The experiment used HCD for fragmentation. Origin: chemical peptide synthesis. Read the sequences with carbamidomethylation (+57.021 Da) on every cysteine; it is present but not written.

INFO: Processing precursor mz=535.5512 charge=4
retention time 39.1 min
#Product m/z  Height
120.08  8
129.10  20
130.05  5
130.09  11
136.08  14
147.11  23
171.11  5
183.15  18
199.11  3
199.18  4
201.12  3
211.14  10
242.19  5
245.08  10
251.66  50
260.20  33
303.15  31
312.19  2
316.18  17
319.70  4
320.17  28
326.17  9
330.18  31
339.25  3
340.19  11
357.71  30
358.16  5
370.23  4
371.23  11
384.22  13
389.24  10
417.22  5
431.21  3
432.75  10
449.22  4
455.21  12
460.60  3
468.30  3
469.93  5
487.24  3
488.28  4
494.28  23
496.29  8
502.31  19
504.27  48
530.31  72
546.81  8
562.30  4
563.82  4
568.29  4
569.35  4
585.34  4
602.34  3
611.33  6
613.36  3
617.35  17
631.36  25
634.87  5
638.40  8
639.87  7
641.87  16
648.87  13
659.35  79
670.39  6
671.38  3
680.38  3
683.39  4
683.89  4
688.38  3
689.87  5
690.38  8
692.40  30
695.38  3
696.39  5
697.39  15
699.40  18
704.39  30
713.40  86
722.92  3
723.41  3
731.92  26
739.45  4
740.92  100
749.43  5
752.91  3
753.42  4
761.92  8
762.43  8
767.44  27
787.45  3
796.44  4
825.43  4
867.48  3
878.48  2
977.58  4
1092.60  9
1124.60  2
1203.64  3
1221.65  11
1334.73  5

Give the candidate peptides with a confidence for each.
1. YRPLEPTLRVAEPIDELK [0.99]

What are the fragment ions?
129.10: y1-H2O
130.09: y1-NH3
136.08: imm Y
147.11: y1
171.11: VA internal
183.15: PL-CO internal
199.11: PT internal
211.14: PL internal
242.19: y2-H2O
245.08: DE internal
260.20: y2
303.15: b2-NH3
312.19: PTL internal
320.17: b2
326.17: PID internal
330.18: b5²⁺
340.19: PLE internal
357.71: y6²⁺
358.16: IDE internal
371.23: y3-H2O
389.24: y3
417.22: b3
455.21: EPID internal
487.24: y4-NH3
494.28: y13³⁺
496.29: RPLE internal
502.31: a4
504.27: y4
530.31: b4
563.82: b9²⁺
613.36: b10²⁺
617.35: y5
631.36: a5
638.40: PTLRVA internal
639.87: b11-H2O²⁺
641.87: y11²⁺
648.87: b11²⁺
659.35: b5
683.39: y12-H2O²⁺
683.89: y12-H2O²⁺ 13C
692.40: y12²⁺
696.39: y6-H2O
704.39: b12-H2O²⁺
713.40: b12²⁺
731.92: y13-H2O²⁺
740.92: y13²⁺
752.91: b13-H2O²⁺
753.42: b13-H2O²⁺ 13C
761.92: b13²⁺
762.43: b13²⁺ 13C
796.44: y14-H2O²⁺

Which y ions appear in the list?
y1, y2, y3, y4, y5, y6, y11, y12 and y13.

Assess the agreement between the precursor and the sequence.
Calculation gives m/z 535.5507, hence an error of +1.0 ppm.

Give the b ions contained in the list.
b2, b3, b4, b5, b9, b10, b11, b12 and b13.

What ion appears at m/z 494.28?
Assignment for m/z 494.28: y13³⁺, i.e. the last 13 residues (PTLRVAEPIDELK), charge 3+.